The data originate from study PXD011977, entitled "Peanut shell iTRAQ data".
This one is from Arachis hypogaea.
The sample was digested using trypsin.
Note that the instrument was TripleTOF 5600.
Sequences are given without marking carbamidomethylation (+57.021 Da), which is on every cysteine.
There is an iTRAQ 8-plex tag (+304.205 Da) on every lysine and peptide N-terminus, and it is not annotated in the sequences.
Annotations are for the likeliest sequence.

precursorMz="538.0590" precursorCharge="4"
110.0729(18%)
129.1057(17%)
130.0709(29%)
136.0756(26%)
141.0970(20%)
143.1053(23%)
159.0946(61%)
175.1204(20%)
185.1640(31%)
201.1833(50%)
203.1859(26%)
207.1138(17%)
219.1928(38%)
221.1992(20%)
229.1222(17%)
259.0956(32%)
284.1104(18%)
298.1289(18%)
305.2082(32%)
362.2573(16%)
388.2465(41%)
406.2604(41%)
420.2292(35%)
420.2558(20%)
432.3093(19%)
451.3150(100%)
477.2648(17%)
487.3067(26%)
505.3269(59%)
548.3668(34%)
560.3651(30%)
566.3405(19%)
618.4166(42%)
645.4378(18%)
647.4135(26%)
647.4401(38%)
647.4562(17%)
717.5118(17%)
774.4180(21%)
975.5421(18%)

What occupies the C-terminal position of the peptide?
Lysine (K).

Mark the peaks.
mz,ion
451.3150,y1
647.4401,y3
388.2465,y4²⁺
406.2604,b1
505.3269,b2
618.4166,b3
159.0946,imm. W

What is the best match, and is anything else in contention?
TVLVEEWNVQPVK
Confidence in the match: 0.99

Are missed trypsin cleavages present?
Zero missed sites.